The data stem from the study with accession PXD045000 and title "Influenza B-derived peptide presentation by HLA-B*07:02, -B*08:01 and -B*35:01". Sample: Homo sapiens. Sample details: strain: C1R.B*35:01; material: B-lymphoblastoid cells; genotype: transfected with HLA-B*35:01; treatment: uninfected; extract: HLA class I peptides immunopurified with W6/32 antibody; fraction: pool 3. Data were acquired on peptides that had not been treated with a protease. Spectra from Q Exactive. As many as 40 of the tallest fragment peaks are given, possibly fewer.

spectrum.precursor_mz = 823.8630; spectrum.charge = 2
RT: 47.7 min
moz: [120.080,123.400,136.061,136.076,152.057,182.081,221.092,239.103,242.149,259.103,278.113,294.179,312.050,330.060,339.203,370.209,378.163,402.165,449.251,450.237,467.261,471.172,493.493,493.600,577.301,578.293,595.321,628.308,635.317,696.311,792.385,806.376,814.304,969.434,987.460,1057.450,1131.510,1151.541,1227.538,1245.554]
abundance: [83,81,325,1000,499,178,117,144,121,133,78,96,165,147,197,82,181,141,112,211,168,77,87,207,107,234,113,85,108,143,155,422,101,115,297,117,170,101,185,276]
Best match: QPLQQGGDYSGNYGY (confidence 99%)
Theoretical neutral mass: 1645.7009 Da
Precursor error: +6.4 ppm
Bonds covered: 8 of 14
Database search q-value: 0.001
Protein match: Heterogeneous nuclear ribonucleoprotein R (HNRNPR, O43390)
Measured neutral mass: 1645.711 Da
Order taken from the database: Q1-L3, G6-Y9, S10-G11
Ions assigned: Y immonium 136.076, y1 182.081, y2-H2O 221.092, y2 239.103, int LQ 242.149, int SGN 259.103, int NY 278.113, b3 339.203, int LQQ 370.209, y3 402.165, b4-H2O 449.251, b4-NH3 450.237, b4 467.261, b5-NH3 578.293, b5 595.321, b6-NH3 635.317, b8-H2O 806.376, b9-H2O 969.434, b9 987.460, b10-NH3 1057.450, b11 1131.510, b12-H2O 1227.538, b12 1245.554